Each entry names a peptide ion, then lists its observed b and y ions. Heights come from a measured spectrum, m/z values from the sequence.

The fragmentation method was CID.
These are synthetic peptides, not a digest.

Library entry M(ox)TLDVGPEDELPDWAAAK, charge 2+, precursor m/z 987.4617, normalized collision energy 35
    289.187;1% (y3)
    360.224;3% (y4)
    362.174;4% (b3)
    477.201;10% (b4)
    546.303;7% (y5)
    558.272;18% (y10++)
    576.270;18% (b5)
    622.793;1% (y11++)
    633.291;8% (b6)
    661.330;2% (y6)
    671.320;2% (y12++)
    699.830;1% (y13++)
    730.344;1% (b7)
    749.365;3% (y14++)
    758.383;65% (y7)
    859.387;4% (b8)
    863.420;9% (y16++)
    871.467;11% (y8)
    913.944;1% (y17++)
    974.414;3% (b9)
    1000.510;5% (y9)
    1103.456;6% (b10)
    1115.537;7% (y10)
    1216.540;25% (b11)
    1244.579;1% (y11)
    1313.593;1% (b12)
    1341.632;37% (y12)
    1398.654;100% (y13)
    1428.620;5% (b13)
    1497.722;17% (y14)
    1612.749;15% (y15)
    1685.736;4% (b15)
    1725.833;1% (y16)
    1756.773;4% (b16)
    1826.881;1% (y17)
    1827.811;3% (b17)

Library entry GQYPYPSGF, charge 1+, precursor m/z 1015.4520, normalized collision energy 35
    310.140;1% (y3)
    349.151;2% (b3)
    407.193;35% (y4)
    446.203;1% (b4)
    570.256;3% (y5)
    609.267;13% (b5)
    667.309;100% (y6)
    706.320;1% (b6)
    793.352;10% (b7)
    830.372;33% (y7)
    850.373;8% (b8)
    958.430;1% (y8)

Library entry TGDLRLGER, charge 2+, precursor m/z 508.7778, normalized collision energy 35
    159.076;1% (b2)
    175.119;6% (y1)
    272.148;1% (b5++)
    274.103;2% (b3)
    304.162;1% (y2)
    315.688;1% (y5++)
    328.690;1% (b6++)
    357.201;1% (b7++)
    361.183;2% (y3)
    372.230;100% (y6++)
    387.187;1% (b4)
    421.722;1% (b8++)
    429.743;5% (y7++)
    458.254;1% (y8++)
    474.267;6% (y4)
    543.289;2% (b5)
    630.368;1% (y5)
    656.373;1% (b6)
    713.394;1% (b7)
    743.452;1% (y6)
    842.437;9% (b8)
    858.479;1% (y7)
    915.501;1% (y8)

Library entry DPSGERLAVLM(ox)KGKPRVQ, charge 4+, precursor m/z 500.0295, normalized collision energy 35
    147.076;1% (y1)
    209.803;1% (y5+++)
    213.087;6% (b2)
    228.810;1% (y6+++)
    246.145;1% (y2)
    250.153;1% (y4++)
    300.119;3% (b3)
    314.200;1% (y5++)
    320.520;1% (y8+++)
    321.646;1% (b6++)
    342.711;2% (y6++)
    357.140;1% (b4)
    358.215;1% (y9+++)
    378.188;1% (b7++)
    402.246;1% (y3)
    406.759;1% (y7++)
    413.706;4% (b8++)
    414.917;1% (y11+++)
    438.568;1% (b12+++)
    452.611;1% (y12+++)
    457.575;2% (b13+++)
    463.241;2% (b9++)
    500.273;1% (b14+++)
    504.645;1% (y13+++)
    519.783;1% (b10++)
    532.624;1% (b15+++)
    536.818;4% (y9++)
    547.659;2% (y14+++)
    584.658;3% (b16+++)
    586.353;7% (y10++)
    593.300;1% (b11++)
    595.677;100% (y16+++)
    621.871;4% (y11++)
    627.394;2% (y5)
    628.028;6% (y17+++)
    642.284;1% (b6)
    657.348;1% (b12++)
    678.413;2% (y12++)
    684.415;2% (y6)
    755.368;1% (b7)
    756.464;1% (y13++)
    798.432;1% (b15++)
    812.510;2% (y7)
    826.405;1% (b8)
    849.496;1% (y15++)
    925.474;1% (b9)
    941.538;1% (y17++)
    1038.558;1% (b10)
    1171.698;1% (y10)
    1185.593;1% (b11)

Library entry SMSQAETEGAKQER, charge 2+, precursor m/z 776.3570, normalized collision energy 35
    219.080;1% (b2)
    304.162;6% (y2)
    306.112;2% (b3)
    409.212;1% (y7++)
    432.220;20% (y3)
    434.170;8% (b4)
    505.208;8% (b5)
    524.257;4% (y9++)
    559.775;6% (y10++)
    560.315;27% (y4)
    623.805;9% (y11++)
    624.780;2% (b12++)
    631.352;16% (y5)
    634.250;6% (b6)
    667.321;100% (y12++)
    688.374;61% (y6)
    689.301;14% (b13++)
    732.841;8% (y13++)
    735.298;39% (b7)
    817.416;32% (y7)
    864.340;4% (b8)
    918.464;64% (y8)
    921.362;2% (b9)
    992.399;7% (b10)
    1047.506;40% (y9)
    1118.544;41% (y10)
    1120.494;6% (b11)
    1246.602;5% (y11)
    1248.552;4% (b12)
    1333.634;7% (y12)
    1377.595;9% (b13)

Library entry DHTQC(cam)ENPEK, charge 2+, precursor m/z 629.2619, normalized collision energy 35
    253.093;48% (b2)
    354.141;8% (b3)
    373.208;31% (y3)
    443.161;2% (b7++)
    482.199;6% (b4)
    487.251;23% (y4)
    491.688;1% (b8++)
    556.209;11% (b9++)
    571.748;67% (y9++)
    616.294;11% (y5)
    642.230;3% (b5)
    771.273;7% (b6)
    776.324;33% (y6)
    885.316;43% (b7)
    904.383;59% (y7)
    1005.431;100% (y8)
    1111.411;8% (b9)

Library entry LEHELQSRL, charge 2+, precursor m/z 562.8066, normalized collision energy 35
    243.134;2% (b2)
    255.121;1% (b4++)
    288.203;1% (y2)
    373.214;1% (y6++)
    375.235;6% (y3)
    380.193;8% (b3)
    419.209;1% (b7++)
    441.743;100% (y7++)
    497.259;32% (b8++)
    503.294;10% (y4)
    509.235;9% (b4)
    616.378;14% (y5)
    622.320;4% (b5)
    745.420;12% (y6)
    750.378;3% (b6)
    837.410;1% (b7)
    882.479;6% (y7)
    993.511;1% (b8)
    1011.522;1% (y8)

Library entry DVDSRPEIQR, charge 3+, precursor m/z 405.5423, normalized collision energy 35
    152.092;1% (y2++)
    175.119;1% (y1)
    208.634;1% (y3++)
    215.103;10% (b2)
    273.156;1% (y4++)
    287.135;1% (b5++)
    303.178;1% (y2)
    321.682;1% (y5++)
    330.130;1% (b3)
    335.661;1% (b6++)
    399.733;1% (y6++)
    416.262;1% (y3)
    417.162;1% (b4)
    443.249;8% (y7++)
    456.725;1% (b8++)
    500.762;100% (y8++)
    545.304;1% (y4)
    550.296;1% (y9++)
    573.263;1% (b5)
    642.357;1% (y5)
    670.315;1% (b6)
    798.458;1% (y6)
    799.358;1% (b7)

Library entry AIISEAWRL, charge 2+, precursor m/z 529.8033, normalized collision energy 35
    185.128;12% (b2)
    273.163;1% (y4++)
    288.203;15% (y2)
    298.213;10% (b3)
    337.685;1% (y5++)
    381.201;1% (y6++)
    385.245;5% (b4)
    437.743;36% (y7++)
    464.256;100% (b8++)
    474.282;20% (y3)
    494.285;1% (y8++)
    514.287;9% (b5)
    545.319;24% (y4)
    585.324;12% (b6)
    674.362;12% (y5)
    761.394;38% (y6)
    771.404;9% (b7)
    874.478;31% (y7)
    927.505;14% (b8)
    987.562;1% (y8)

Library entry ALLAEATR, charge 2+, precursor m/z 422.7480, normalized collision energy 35
    175.119;3% (y1)
    185.128;43% (b2)
    274.145;1% (y5++)
    276.167;8% (y2)
    298.213;30% (b3)
    330.687;46% (y6++)
    347.204;16% (y3)
    369.250;28% (b4)
    387.229;4% (y7++)
    476.246;38% (y4)
    498.292;10% (b5)
    547.283;70% (y5)
    569.329;6% (b6)
    660.367;100% (y6)
    670.377;2% (b7)
    773.452;1% (y7)

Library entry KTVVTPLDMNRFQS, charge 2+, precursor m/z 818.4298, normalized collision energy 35
    230.150;1% (b2)
    234.108;1% (y2)
    329.218;1% (b3)
    370.239;1% (b7++)
    381.177;1% (y3)
    428.287;6% (b4)
    449.198;1% (y7++)
    493.273;2% (b9++)
    505.740;1% (y8++)
    529.334;13% (b5)
    537.278;2% (y4)
    554.266;3% (y9++)
    604.790;3% (y10++)
    626.387;1% (b6)
    628.345;2% (b11++)
    651.321;5% (y5)
    701.879;3% (b12++)
    703.858;1% (y12++)
    739.471;4% (b7)
    754.382;2% (y13++)
    765.909;24% (b13++)
    782.361;30% (y6)
    854.498;18% (b8)
    897.388;8% (y7)
    985.539;2% (b9)
    1010.472;3% (y8)
    1099.582;1% (b10)
    1107.525;100% (y9)
    1208.573;47% (y10)
    1255.683;2% (b11)
    1307.641;16% (y11)
    1402.751;1% (b12)
    1406.710;9% (y12)
    1507.757;8% (y13)

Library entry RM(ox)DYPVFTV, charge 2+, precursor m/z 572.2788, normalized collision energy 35
    219.134;9% (y2)
    304.144;1% (b2)
    340.147;1% (b5++)
    366.202;11% (y3)
    389.681;1% (b6++)
    419.171;1% (b3)
    463.215;8% (b7++)
    513.739;100% (b8++)
    562.324;10% (y5)
    582.234;8% (b4)
    679.287;1% (b5)
    725.387;1% (y6)
    778.355;24% (b6)
    840.414;1% (y7)
    925.424;24% (b7)
    987.449;1% (y8)
    1026.471;2% (b8)